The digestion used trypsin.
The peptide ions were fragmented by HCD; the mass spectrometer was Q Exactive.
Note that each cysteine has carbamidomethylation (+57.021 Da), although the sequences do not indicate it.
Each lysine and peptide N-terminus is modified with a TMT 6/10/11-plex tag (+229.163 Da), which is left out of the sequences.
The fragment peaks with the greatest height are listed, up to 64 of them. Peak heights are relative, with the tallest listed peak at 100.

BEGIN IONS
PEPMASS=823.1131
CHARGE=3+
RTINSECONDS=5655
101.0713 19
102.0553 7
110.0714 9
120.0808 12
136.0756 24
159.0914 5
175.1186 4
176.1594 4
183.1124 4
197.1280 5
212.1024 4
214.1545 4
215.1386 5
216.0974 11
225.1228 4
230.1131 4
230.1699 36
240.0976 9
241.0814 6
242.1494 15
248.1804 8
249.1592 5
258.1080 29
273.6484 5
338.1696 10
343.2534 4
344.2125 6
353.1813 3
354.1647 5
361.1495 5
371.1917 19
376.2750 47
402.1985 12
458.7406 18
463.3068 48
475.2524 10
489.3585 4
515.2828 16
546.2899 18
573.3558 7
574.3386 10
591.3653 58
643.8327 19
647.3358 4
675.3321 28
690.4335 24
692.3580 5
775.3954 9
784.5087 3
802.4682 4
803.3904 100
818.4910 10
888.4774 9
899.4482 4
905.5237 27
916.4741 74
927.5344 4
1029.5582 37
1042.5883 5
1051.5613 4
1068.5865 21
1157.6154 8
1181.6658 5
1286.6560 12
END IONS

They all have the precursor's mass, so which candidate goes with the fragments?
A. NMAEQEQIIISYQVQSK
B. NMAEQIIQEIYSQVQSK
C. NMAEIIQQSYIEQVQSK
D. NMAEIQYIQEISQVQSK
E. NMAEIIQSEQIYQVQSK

Option B. Matching b and y ions: 13 for A, 17 for B, 11 for C, 12 for D and 10 for E.

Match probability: 0.99
Marked peaks: y1 at 376.2750; y2 at 463.3068; y3 at 591.3653; y4 at 690.4335; y5 at 818.4910; y6 at 905.5237; y7 at 1068.5865; y8 at 1181.6658; b1 at 344.2125; b2 at 475.2524; b3 at 546.2899; b4 at 675.3321; b5 at 803.3904; b6 at 916.4741; b7 at 1029.5582; b8 at 1157.6154; b9 at 1286.6560; y3-H2O at 573.3558; y3-NH3 at 574.3386; y7-NH3 at 1051.5613; b6-NH3 at 899.4482; a4 at 647.3358; a5 at 775.3954; a6 at 888.4774; internal QI-CO at 214.1545; internal SQ at 216.0974; internal EQ-CO at 230.1131; internal EQ-H2O at 240.0976; internal QI at 242.1494; internal EQ at 258.1080; internal EQI-H2O at 353.1813; internal EQI at 371.1917; immonium Q at 101.0713; immonium E at 102.0553; immonium Y at 136.0756; intact tag at 230.1699